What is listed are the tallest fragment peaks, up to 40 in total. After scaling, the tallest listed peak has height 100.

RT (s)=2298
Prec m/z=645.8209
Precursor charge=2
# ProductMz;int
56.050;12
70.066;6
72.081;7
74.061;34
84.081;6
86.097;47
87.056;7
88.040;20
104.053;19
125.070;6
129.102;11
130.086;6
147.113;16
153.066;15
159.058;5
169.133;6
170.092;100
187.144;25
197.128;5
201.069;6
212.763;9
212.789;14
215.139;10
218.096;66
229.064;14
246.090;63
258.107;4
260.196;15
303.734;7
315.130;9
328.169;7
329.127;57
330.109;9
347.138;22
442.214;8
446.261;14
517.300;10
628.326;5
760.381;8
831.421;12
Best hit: NMTIADQAGEIK (0.99)
Modifications: none; Chemical formula: C53H91N15O20S; Calculated monoisotopic mass: 1289.6286 Da; Mass error: -1.0 ppm; Bond coverage: 8 of 11; Stretches of unproven order: N1-M2, D6-Q7, G9-E10
Peak labels:
74.061 imm T
84.081 imm K-NH3
86.097 imm L/I
87.056 a1
88.040 imm D
104.053 imm M
129.102 y1-H2O
130.086 y1-NH3
147.113 y1
187.144 internal TI-CO
197.128 internal TI-H2O
215.139 internal TI
218.096 a2
229.064 b2-NH3
246.090 b2
258.107 internal AGE
260.196 y2
315.130 internal ADQ
329.127 b3-H2O
330.109 b3-NH3
347.138 b3
442.214 b4-H2O
446.261 y4
517.300 y5
628.326 y6-NH3
760.381 y7
831.421 y8

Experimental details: Organism(s): Fructobacillus tropaeoli. The sample: strain: CRL 2034; material: cell-free extract; medium: MRSf; time: 24 h growth; extract: size-exclusion chromatography selenium peak fraction, trypsin digest. The peptides result from digestion with trypsin. MS2 spectra: HCD, acquired on Q Exactive HF.